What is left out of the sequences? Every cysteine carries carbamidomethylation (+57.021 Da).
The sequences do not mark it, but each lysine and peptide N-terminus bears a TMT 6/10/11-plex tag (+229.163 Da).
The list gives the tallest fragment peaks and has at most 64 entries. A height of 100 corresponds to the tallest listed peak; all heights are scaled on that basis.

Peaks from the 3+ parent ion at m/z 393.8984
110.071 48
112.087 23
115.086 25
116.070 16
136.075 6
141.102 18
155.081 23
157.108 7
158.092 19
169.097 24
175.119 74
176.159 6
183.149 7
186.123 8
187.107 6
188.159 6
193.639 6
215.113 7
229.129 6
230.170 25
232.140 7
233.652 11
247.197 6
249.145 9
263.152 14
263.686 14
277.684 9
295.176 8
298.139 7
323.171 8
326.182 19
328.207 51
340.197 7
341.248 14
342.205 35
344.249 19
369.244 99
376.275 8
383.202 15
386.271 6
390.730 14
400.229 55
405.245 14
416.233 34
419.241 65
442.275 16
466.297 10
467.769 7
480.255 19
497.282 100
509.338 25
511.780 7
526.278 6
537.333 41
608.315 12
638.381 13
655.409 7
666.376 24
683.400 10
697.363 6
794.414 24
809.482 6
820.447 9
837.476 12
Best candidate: RPAEPGPAR
Estimated confidence: firm
Also possible: none
Modified residues: only the fixed ones | Molecular formula: C48[13C]4H87N16[15N]O14 | Error: +0.9 ppm | Intensity explained: 60% | Cleavages seen: 8 of 8 | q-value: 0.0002 | Organism: Homo sapiens | Measured neutral mass: 1178.673 Da
Peak annotations:
112.087	imm(R-NH3)
141.102	internal-PA-CO
155.081	internal-PG
157.108	y1-H2O
158.092	y1-NH3
169.097	internal-PA
175.119	y1
193.639	b1^2
229.129	y2-NH3
230.170	tag ion
233.652	b2-NH3^2
249.145	y5^2
277.684	b3^2
298.139	internal-PAE
323.171	internal-PGPA
326.182	y3-NH3
342.205	b4^2
383.202	y4-NH3
386.271	b1
390.730	b5^2
400.229	y4
419.241	b6^2
466.297	b2-NH3
467.769	b7^2
480.255	y5-NH3
497.282	y5
537.333	b3-NH3
608.315	y6-H2O
655.409	a4
666.376	b4-NH3
683.400	b4
697.363	y7
794.414	y8
809.482	a6
820.447	b6-NH3
837.476	b6

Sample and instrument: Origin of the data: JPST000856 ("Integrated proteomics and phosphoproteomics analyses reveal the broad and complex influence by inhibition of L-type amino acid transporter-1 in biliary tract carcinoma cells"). The sample was obtained from Homo sapiens. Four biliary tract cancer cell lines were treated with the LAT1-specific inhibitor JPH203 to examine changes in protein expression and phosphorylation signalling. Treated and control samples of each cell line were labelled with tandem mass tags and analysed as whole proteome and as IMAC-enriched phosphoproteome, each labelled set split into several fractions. Experimental condition: strain: KKU-100; material: biliary tract cancer cells; extract: whole proteome. Enzyme used for proteolysis: trypsin. The peptides were measured on Q Exactive.